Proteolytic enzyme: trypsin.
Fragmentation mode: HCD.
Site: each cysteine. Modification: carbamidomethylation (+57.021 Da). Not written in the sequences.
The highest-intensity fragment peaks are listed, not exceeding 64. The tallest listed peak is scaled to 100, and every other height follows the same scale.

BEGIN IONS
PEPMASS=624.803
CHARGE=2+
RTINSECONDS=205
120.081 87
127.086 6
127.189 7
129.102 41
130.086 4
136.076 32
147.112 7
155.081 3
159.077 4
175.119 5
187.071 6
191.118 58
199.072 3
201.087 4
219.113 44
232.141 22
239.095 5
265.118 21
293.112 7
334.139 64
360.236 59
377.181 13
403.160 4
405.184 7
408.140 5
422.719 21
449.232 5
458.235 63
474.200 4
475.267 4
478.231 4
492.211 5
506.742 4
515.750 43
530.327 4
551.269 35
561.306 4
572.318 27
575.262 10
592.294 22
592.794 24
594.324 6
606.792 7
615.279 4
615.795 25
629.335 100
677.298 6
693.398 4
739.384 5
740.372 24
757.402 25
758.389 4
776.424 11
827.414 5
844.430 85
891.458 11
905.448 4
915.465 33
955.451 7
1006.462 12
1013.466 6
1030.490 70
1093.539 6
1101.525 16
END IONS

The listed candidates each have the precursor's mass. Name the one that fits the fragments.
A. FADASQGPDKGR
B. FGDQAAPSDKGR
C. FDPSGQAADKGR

A, i.e. FADASQGPDKGR.

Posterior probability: 99%
Ions assigned: 175.119 -> y1 +R | 232.141 -> y2 +G | 360.236 -> y3 +K | 475.267 -> y4 +D | 572.318 -> y5 +P | 629.335 -> y6 +G | 757.402 -> y7 +Q | 844.430 -> y8 +S | 422.719 -> y8^2 | 915.465 -> y9 +A | 458.235 -> y9^2 | 1030.490 -> y10 +D | 515.750 -> y10^2 | 1101.525 -> y11 +A | 551.269 -> y11^2 | 219.113 -> b2 +FA | 334.139 -> b3 +D | 405.184 -> b4 +A | 492.211 -> b5 +S | 677.298 -> b7 +QG | 739.384 -> y7-H2O | 740.372 -> y7-NH3 | 827.414 -> y8-NH3 | 449.232 -> y9-H2O^2 | 1013.466 -> y10-NH3 | 506.742 -> y10-H2O^2 | 474.200 -> b5-H2O | 191.118 -> a2 | 377.181 -> a4 | 615.795 -> precursor-H2O^2 | 127.086 -> internal-GP-CO | 155.081 -> internal-GP | 159.077 -> internal-AS | 187.071 -> internal-AD | 120.081 -> Imm-F